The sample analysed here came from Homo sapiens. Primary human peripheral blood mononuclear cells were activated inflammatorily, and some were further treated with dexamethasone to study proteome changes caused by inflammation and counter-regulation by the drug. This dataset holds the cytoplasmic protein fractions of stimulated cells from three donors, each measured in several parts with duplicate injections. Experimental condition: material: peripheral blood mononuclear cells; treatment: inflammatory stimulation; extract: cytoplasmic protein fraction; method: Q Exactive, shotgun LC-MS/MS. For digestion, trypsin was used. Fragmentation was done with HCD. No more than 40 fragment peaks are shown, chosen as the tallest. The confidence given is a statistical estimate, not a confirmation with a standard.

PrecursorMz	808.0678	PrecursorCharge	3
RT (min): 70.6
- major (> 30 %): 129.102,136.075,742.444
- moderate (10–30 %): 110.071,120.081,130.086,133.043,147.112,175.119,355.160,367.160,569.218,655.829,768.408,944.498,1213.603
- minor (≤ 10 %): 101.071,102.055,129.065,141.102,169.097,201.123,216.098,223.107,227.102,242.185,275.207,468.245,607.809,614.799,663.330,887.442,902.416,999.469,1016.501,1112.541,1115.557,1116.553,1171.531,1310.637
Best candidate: IKYYAELC(cam)APPGN(deam)SDPEQLKK
Match confidence: 0.90
PTMs: carbamidomethylation on C8 and deamidation on N13
Chemical formula: C108H168N26O35S
Monoisotopic mass: 2421.1886 Da
Intensity explained: 67%
Protein's organism: Homo sapiens
Marked peaks: y1-H2O at 129.102; y6 at 742.444; Imm-Y at 136.075; y12 2+ at 655.829; internal-PPGN(deam)SD at 569.218; internal-PPGN(deam) at 367.160; y1 at 147.112; y11 at 1213.603; Imm-C(cam) at 133.043; y8 at 944.498; internal-PEQ at 355.160; y1-NH3 at 130.086; y10 at 1116.553; Imm-Q at 101.071; b9 at 1112.541; Imm-E at 102.055; b2 at 242.185; y2 at 275.207; internal-PEQL at 468.245